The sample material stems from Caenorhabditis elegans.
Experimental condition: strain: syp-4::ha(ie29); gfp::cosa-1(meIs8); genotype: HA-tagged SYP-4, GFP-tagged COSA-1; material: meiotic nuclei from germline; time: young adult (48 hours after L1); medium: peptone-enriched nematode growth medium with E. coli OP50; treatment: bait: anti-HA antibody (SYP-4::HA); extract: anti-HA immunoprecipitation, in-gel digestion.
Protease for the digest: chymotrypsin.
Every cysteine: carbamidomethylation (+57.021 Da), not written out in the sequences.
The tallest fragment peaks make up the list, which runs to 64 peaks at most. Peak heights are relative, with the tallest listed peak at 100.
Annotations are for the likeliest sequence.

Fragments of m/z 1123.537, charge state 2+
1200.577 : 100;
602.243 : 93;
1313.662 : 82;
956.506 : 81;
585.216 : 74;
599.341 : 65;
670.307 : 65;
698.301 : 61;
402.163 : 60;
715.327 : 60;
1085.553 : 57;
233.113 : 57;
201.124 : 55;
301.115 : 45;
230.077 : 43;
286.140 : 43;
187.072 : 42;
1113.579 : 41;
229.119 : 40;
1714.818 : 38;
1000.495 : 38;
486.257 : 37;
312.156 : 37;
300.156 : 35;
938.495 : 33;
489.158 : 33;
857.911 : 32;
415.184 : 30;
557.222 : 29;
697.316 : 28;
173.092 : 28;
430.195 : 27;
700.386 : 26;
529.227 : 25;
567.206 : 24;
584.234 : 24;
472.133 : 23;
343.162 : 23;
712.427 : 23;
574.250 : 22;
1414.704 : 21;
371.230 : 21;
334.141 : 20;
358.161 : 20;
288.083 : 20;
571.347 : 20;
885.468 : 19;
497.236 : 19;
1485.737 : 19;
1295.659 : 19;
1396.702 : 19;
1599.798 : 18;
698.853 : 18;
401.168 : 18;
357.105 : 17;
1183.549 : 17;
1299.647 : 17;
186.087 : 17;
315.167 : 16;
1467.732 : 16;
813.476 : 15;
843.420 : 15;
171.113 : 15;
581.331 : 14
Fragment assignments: y2 (233.113), b3 (288.083), b5 (489.158), b6 (602.243), b7 (715.327), b8 (843.420), b9 (956.506), b10 (1085.553), b11 (1200.577), b12 (1313.662), b13 (1414.704), b14 (1485.737), b15 (1599.798), b16 (1714.818), b16²⁺ (857.911), y4-H2O (401.168), b4-H2O (357.105), b5-NH3 (472.133), b6-H2O (584.234), b6-NH3 (585.216), b7-H2O (697.316), b7-NH3 (698.301), b9-H2O (938.495), b11-NH3 (1183.549), b12-H2O (1295.659), b13-H2O (1396.702), b13-H2O²⁺ (698.853), b14-H2O (1467.732), a6 (574.250), LG internal (171.113), TA internal (173.092), AN internal (186.087), GE internal (187.072), DI-CO internal (201.124), DI internal (229.119), ND internal (230.077), DLG internal (286.140), LGE internal (300.156), AND internal (301.115), SNL internal (315.167), NDL internal (343.162), IED internal (358.161), KIE internal (371.230), TAND internal (402.163), DLGE internal (415.184), DSNL internal (430.195), KIED internal (486.257)
Potential peptides:
* GDDSNLIKIEDITANDLGEVD, 99%
Mods: none; Chemical formula: C93H152N24O40; Intensity explained: 77%; Bonds covered: 14 of 20; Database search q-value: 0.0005; Stretches of unproven order: G1-D3, S4-N5, L17-E19, V20-D21